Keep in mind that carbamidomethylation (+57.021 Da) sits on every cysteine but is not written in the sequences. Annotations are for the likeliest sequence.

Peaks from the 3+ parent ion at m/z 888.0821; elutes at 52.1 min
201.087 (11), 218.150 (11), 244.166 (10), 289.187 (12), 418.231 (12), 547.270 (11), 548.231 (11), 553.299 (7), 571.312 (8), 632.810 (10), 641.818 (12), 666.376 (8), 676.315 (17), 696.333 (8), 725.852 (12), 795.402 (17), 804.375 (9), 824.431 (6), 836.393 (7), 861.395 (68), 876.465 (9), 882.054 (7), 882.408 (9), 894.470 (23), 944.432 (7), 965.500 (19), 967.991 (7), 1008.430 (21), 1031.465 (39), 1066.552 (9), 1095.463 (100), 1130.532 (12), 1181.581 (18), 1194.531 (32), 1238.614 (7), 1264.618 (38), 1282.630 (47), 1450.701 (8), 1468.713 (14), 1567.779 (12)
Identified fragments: 218.150 = y2, 289.187 = y3, 418.231 = y4, 547.270 = y5, 676.315 = y6, 804.375 = y7, 861.395 = y8, 1008.430 = y9, 1095.463 = y10, 548.231 = y10^2, 1194.531 = y11, 201.087 = b2, 696.333 = b7, 795.402 = b8, 894.470 = b9, 965.500 = b10, 1066.552 = b11, 1181.581 = b12, 1282.630 = b13, 641.818 = b13^2, 1468.713 = b14, 1567.779 = b15, 944.432 = y9-64, 1031.465 = y10-64, 1130.532 = y11-64, 876.465 = b9-18, 1264.618 = b13-18, 632.810 = b13-18^2, 1450.701 = b14-18, 725.852 = b14-18^2, 882.408 = precursor-17^3
Candidates:
#1 EAVTGTHVVATDTWVSM(ox)GQEEEAAK (99%)
Modified residues: oxidation on M17; Calculated mass: 2661.2228 Da; Error: +0.6 ppm; Cleavages seen: 18 of 24; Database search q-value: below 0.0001; Source protein: ornithine carbamoyltransferase (OTC, D8LLH5); Precursor neutral mass: 2661.224 Da

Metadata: Source species: Ectocarpus siliculosus. The sample: strain: Ec32; material: histones from isolated nuclei; extract: acid-extracted histones, SDS-PAGE gel band, protease digest. Protease: trypsin. Data were collected with HCD fragmentation on Q Exactive HF-X.